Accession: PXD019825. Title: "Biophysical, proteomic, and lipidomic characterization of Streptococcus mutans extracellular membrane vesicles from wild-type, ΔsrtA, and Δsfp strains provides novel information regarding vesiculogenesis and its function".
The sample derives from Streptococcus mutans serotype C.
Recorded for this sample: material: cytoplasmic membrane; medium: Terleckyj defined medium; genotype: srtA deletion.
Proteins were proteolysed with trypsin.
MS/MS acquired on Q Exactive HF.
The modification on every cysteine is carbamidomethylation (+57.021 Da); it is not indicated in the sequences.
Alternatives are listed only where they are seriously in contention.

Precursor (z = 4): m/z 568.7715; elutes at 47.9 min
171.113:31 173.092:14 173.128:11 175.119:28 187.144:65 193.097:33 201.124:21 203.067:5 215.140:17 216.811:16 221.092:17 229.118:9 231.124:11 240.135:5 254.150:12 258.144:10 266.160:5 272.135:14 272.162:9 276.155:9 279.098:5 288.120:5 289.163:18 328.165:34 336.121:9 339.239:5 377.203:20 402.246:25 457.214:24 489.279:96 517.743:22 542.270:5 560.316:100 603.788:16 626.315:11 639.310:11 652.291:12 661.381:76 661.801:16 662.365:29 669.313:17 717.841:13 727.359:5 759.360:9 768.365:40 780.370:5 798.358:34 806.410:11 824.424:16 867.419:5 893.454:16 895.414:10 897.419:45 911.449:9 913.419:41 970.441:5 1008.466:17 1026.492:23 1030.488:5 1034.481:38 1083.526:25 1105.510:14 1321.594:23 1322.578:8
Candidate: KHQTMTADIGYDSYTASINR
Assignment confidence: confident
PTMs: none | Formula: C96H150N28O34S | Monoisotopic mass: 2271.0590 Da | Mass error: -0.9 ppm | Explained intensity: 41% | Bonds covered: 13 of 19 | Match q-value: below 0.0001 | Order taken from the database: K1-H2, Q3-M5, A7-D8, Y11-D12, Y14-T15
Annotated peaks:
ion	m/z
y1	175.119
internal ASI-H2O	254.150
b2	266.160
y2-NH3	272.135
internal ASI	272.162
internal TAD	288.120
y2	289.163
internal GYD	336.121
y3	402.246
b8 2+	457.214
y4	489.279
b10 2+	542.270
y5	560.316
b5	626.315
b6	727.359
y7-H2O	806.410
y7	824.424
y8-H2O	893.454
b8-H2O	895.414
y8	911.449
b8	913.419
y9-H2O	1008.466
b9	1026.492
b10	1083.526